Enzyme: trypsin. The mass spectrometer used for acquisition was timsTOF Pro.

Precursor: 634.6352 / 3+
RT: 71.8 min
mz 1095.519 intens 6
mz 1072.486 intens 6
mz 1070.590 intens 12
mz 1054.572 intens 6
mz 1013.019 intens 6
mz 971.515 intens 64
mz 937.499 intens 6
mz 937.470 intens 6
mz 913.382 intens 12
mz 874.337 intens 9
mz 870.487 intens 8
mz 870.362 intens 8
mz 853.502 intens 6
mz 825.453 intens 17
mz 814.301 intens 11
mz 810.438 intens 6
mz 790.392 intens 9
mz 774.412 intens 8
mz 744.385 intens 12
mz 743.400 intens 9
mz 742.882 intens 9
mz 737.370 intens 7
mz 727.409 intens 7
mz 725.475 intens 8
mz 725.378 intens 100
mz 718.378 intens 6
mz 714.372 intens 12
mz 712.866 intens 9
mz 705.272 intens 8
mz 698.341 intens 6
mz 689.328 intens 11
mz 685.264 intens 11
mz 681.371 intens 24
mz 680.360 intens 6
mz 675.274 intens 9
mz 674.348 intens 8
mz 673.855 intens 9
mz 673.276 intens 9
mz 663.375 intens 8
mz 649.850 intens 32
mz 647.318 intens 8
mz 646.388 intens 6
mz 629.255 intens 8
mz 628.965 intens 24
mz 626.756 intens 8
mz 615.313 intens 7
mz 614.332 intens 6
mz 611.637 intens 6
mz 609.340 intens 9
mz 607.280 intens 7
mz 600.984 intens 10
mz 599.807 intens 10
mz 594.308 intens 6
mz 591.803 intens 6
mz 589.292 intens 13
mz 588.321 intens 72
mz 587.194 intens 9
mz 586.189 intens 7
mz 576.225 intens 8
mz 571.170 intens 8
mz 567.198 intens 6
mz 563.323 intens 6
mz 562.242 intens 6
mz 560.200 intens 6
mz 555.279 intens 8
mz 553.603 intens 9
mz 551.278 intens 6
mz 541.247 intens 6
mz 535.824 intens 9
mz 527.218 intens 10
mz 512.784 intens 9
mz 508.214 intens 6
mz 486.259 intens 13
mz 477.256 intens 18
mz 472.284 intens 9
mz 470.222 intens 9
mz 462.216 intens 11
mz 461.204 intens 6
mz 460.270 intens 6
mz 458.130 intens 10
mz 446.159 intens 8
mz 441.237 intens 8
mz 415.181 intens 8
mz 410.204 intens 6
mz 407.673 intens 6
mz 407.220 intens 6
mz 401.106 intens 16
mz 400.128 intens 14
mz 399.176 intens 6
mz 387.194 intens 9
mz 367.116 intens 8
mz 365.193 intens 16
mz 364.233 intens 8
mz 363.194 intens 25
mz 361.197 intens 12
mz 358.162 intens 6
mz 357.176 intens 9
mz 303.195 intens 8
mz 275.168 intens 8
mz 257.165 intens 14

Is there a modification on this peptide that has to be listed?
Yes. Mods: carbamidomethylation on C2.

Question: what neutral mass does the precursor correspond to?
It is 1900.884 Da, since (m/z − 1.00728) × 3 gives that value.

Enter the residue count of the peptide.
It has 15 residues.

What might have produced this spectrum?
  QC[Carbamidomethyl]EGEVEVFVHQVWR [99%]

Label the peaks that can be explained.
y2 (361.197) | y5++ (363.194) | internal VHQ (365.193) | b3-H2O (400.128) | internal EGEV (415.181) | b4-NH3 (458.130) | y7++ (486.259) | b5-H2O (586.189) | y4 (588.321) | y9-NH3++ (591.803) | y10++ (649.850) | b6-H2O (685.264) | y11++ (714.372) | y5 (725.378) | y12++ (742.882) | b7-H2O (814.301) | y7 (971.515) | y8 (1070.590)

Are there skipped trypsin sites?
None present.

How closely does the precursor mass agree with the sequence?
Using the theoretical m/z of 634.6369, one obtains an error of -2.8 ppm.